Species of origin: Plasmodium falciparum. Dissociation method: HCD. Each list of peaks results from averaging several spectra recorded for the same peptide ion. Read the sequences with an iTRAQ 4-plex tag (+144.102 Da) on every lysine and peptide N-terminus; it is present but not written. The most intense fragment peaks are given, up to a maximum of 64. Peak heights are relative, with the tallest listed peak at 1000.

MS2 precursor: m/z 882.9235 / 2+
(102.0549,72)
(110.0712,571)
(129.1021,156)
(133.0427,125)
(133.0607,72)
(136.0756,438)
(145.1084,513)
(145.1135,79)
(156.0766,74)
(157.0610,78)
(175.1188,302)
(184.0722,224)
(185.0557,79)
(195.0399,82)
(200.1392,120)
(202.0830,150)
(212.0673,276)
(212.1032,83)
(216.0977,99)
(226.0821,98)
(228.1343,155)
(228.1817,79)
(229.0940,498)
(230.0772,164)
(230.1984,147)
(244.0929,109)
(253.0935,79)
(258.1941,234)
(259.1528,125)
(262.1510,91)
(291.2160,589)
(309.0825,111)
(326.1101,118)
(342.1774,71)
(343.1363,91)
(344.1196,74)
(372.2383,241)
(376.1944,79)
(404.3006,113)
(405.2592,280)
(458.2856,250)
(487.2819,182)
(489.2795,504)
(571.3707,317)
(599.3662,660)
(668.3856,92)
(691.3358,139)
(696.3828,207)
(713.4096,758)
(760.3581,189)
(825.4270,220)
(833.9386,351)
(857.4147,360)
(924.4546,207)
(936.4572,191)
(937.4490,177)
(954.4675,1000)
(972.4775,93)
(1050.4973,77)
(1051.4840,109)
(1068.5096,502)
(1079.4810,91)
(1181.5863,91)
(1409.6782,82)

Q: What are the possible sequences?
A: INNINPPS[Phospho]SDINSR, 90%; INNINPPSS[Phospho]DINSR, 5%
Too few site-determining ions to place the modification firmly.

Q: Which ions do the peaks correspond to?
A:
145.1084 tag ion
175.1188 y1
184.0722 internal NS-18
200.1392 internal NI-28
202.0830 internal NS
212.1032 internal NP
228.1343 internal NI
229.0940 internal NN
230.1984 a1
258.1941 b1
262.1510 y2
342.1774 internal NNI
372.2383 b2
376.1944 y3
458.2856 a3
489.2795 y4
571.3707 a4
599.3662 b4
691.3358 y6
696.3828 b5-17
713.4096 b5
760.3581 y7-98
833.9386 precursor-98^2
857.4147 y8-98
954.4675 y9-98
1068.5096 y10-98
1181.5863 y11-98
1409.6782 y13-98

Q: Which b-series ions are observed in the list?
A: b1, b2, b4 and b5.

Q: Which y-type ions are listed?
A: y1, y2, y3, y4 and y6.

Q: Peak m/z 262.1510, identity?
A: At m/z 262.1510: y2, corresponding to the last 2 residues (SR), charge 1+.